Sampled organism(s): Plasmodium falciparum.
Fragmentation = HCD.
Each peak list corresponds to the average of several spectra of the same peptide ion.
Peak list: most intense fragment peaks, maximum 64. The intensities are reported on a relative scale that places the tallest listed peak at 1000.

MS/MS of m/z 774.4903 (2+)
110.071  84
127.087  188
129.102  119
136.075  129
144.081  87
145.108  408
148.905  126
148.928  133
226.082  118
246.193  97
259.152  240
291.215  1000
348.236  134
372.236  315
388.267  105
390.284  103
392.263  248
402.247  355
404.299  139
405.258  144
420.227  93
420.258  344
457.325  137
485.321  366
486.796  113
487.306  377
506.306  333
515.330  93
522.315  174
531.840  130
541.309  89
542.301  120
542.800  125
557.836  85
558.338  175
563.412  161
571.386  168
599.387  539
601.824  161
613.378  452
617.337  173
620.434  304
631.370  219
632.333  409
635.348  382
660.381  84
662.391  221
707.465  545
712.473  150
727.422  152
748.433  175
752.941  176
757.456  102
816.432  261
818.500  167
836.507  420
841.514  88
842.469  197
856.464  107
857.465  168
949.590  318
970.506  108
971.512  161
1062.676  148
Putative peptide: [iTRAQ4plex]-ILDLIESGK[iTRAQ4plex]K[iTRAQ4plex] - 99%
PTMs: an iTRAQ 4-plex tag on the N-terminus, an iTRAQ 4-plex tag on K9 and an iTRAQ 4-plex tag on K10
Molecular formula: C62[13C]9H126N15[15N]3O19
Calculated monoisotopic mass: 1546.9660 Da
Matched intensity: 33%
Bond coverage: 7 of 9
Annotated peaks:
110.071  84 "unknown"
127.087  188 "unknown"
129.102  119 "unknown"
136.075  129 "unknown"
144.081  87 "unknown"
145.108  408 "whole tag"
148.905  126 "unknown"
148.928  133 "unknown"
226.082  118 "unknown"
246.193  97 "unknown"
259.152  240 "unknown"
291.215  1000 "y1"
348.236  134 "unknown"
372.236  315 "unknown"
388.267  105 "unknown"
390.284  103 "unknown"
392.263  248 "unknown"
402.247  355 "unknown"
404.299  139 "unknown"
405.258  144 "unknown"
420.227  93 "unknown"
420.258  344 "unknown"
457.325  137 "unknown"
485.321  366 "unknown"
486.796  113 "unknown"
487.306  377 "unknown"
506.306  333 "unknown"
515.330  93 "unknown"
522.315  174 "unknown"
531.840  130 "y7^2"
541.309  89 "unknown"
542.301  120 "unknown"
542.800  125 "unknown"
557.836  85 "unknown"
558.338  175 "unknown"
563.412  161 "y2"
571.386  168 "a4"
599.387  539 "b4"
601.824  161 "unknown"
613.378  452 "unknown"
617.337  173 "unknown"
620.434  304 "y3"
631.370  219 "unknown"
632.333  409 "unknown"
635.348  382 "unknown"
660.381  84 "unknown"
662.391  221 "unknown"
707.465  545 "y4"
712.473  150 "b5"
727.422  152 "unknown"
748.433  175 "unknown"
752.941  176 "unknown"
757.456  102 "unknown"
816.432  261 "unknown"
818.500  167 "y5-H2O"
836.507  420 "y5"
841.514  88 "b6"
842.469  197 "unknown"
856.464  107 "unknown"
857.465  168 "unknown"
949.590  318 "y6"
970.506  108 "unknown"
971.512  161 "unknown"
1062.676  148 "y7"